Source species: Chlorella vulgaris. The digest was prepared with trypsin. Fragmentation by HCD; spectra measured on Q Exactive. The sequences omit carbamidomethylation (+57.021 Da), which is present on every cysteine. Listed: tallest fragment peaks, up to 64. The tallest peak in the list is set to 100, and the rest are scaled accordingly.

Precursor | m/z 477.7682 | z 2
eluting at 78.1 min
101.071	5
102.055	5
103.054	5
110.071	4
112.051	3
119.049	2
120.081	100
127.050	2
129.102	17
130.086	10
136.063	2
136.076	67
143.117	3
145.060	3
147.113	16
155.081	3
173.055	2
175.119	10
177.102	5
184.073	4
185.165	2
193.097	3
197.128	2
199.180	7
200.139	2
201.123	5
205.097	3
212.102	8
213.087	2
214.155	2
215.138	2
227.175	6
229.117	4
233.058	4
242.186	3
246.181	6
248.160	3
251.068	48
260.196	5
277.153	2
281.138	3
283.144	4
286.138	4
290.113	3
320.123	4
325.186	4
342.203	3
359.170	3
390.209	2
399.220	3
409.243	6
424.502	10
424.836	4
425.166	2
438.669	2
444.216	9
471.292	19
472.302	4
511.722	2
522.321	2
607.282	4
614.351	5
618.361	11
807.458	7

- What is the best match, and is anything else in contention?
  1. FGDIIYVK - 99%

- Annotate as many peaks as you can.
  120.081 -> Imm-F | 129.102 -> y1-H2O | 130.086 -> y1-NH3 | 136.076 -> Imm-Y | 145.060 -> int GD-CO | 147.113 -> y1 | 173.055 -> int GD | 177.102 -> a2 | 199.180 -> int II-CO | 201.123 -> int DI-CO | 205.097 -> b2 | 227.175 -> int II | 229.117 -> int DI | 246.181 -> y2 | 277.153 -> int IY | 286.138 -> int GDI | 320.123 -> b3 | 342.203 -> int DII | 399.220 -> int GDII | 409.243 -> y3 | 807.458 -> y7

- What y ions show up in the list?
  y1, y2, y3 and y7.

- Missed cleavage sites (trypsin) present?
  None were missed.